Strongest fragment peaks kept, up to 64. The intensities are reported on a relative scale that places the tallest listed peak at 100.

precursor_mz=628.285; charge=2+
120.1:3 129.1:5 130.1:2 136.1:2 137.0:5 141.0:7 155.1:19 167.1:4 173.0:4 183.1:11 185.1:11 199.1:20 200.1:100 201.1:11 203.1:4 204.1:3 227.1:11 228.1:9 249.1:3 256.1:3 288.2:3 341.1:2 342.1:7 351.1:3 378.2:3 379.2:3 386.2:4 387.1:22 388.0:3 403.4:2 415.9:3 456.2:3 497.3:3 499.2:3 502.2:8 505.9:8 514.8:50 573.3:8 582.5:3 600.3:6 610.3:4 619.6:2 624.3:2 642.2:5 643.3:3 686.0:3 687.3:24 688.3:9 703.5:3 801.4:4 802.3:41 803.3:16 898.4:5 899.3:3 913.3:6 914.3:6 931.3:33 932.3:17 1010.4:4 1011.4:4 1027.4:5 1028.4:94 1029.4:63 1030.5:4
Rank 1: NIPEDNADMAR[Label:13C(6)15N(4)]
How sure: 99%
PTMs: a heavy SILAC label on R11 | Share of listed intensity explained: 71% | Backbone bonds with an ion: 9 of 10 | Taxon: Homo sapiens | Observed mass: 1254.555 Da
Fragment annotation: 185.1 -> y(1) | 256.1 -> y(2) | 387.1 -> y(3) | 502.2 -> y(4) | 573.3 -> y(5) | 687.3 -> y(6) | 802.3 -> y(7) | 931.3 -> y(8) | 1028.4 -> y(9) | 514.8 -> y(9)++ | 228.1 -> b(2) | 167.1 -> y(1)-H2O | 913.3 -> y(8)-H2O | 1010.4 -> y(9)-H2O | 200.1 -> a(2) | 388.0 -> y(3) isotope | 688.3 -> y(6) isotope | 803.3 -> y(7) isotope | 932.3 -> y(8) isotope | 1029.4 -> y(9) isotope

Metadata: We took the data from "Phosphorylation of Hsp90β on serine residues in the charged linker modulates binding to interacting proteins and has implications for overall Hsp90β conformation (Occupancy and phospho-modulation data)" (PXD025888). The sample was obtained from Homo sapiens. Measurements were performed with Orbitrap Fusion as the instrument. MS2 resolution: low (0.5 m/z tolerance).